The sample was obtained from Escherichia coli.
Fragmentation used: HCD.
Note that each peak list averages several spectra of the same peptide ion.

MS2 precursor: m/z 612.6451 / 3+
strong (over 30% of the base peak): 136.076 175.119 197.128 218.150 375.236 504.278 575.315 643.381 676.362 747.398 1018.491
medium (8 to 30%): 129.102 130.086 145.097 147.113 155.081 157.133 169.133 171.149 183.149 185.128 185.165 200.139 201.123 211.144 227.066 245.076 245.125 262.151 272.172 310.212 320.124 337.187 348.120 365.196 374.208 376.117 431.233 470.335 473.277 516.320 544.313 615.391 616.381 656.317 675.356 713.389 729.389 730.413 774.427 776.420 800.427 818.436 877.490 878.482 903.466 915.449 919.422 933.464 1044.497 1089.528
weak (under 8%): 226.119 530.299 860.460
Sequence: VPIYGLMEDAATAEISR - 99%
Modified residues: none
Molecular formula: C80H130N20O27S
Explained intensity: 69%
Protein: Malate synthase A (aceB, P08997)
Location: 439-455
Protein's organism: Escherichia coli
Residues the ladder does not order: V1-P2
Matched peaks:
136.076  Imm-Y
169.133  a2
175.119  y1
183.149  internal PI-CO
197.128  b2
201.123  internal IS
211.144  internal PI
227.066  internal ED-H2O
245.076  internal ED
245.125  y2-NH3
262.151  y2
310.212  b3
365.196  y7-H2O 2+
374.208  y7 2+
375.236  y3
376.117  internal MED
431.233  internal PIYG
473.277  b4
504.278  y4
530.299  b5
544.313  internal PIYGL
575.315  y5
615.391  a6
643.381  b6
675.356  internal PIYGLM
676.362  y6
729.389  y7-H2O
747.398  y7
774.427  b7
800.427  y8-H2O
818.436  y8
903.466  b8
915.449  y9-H2O
933.464  y9
1018.491  b9
1044.497  y10-H2O
1089.528  b10